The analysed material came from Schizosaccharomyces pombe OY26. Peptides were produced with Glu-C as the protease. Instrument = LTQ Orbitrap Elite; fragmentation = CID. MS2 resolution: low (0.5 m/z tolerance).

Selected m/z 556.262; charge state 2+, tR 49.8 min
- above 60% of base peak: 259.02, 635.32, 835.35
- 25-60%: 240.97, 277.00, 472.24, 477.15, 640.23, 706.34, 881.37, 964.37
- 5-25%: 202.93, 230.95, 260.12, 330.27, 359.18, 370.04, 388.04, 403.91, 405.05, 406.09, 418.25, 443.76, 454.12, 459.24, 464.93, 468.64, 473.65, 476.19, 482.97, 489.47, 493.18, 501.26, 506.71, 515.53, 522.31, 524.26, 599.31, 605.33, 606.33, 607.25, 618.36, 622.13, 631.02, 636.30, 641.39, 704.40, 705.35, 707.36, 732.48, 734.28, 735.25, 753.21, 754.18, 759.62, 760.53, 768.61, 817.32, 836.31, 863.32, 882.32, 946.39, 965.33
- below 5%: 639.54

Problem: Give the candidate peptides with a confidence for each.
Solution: TEKLYAEEE (0.99)

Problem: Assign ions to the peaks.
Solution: 230.95 b2; 259.02 y2-H2O; 277.00 y2; 359.18 b3; 388.04 y3-H2O; 406.09 y3; 454.12 b4-H2O; 472.24 b4; 477.15 y4; 618.36 b5-NH3; 635.32 b5; 636.30 b5 M+1; 640.23 y5; 641.39 y5 M+1; 706.34 b6; 707.36 b6 M+1; 753.21 y6; 754.18 y6 M+1; 817.32 b7-H2O; 835.35 b7; 836.31 b7 M+1; 863.32 y7-H2O; 881.37 y7; 882.32 y7 M+1; 946.39 b8-H2O; 964.37 b8; 965.33 b8 M+1

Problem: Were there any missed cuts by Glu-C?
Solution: 3 (after E2, E7 and E8).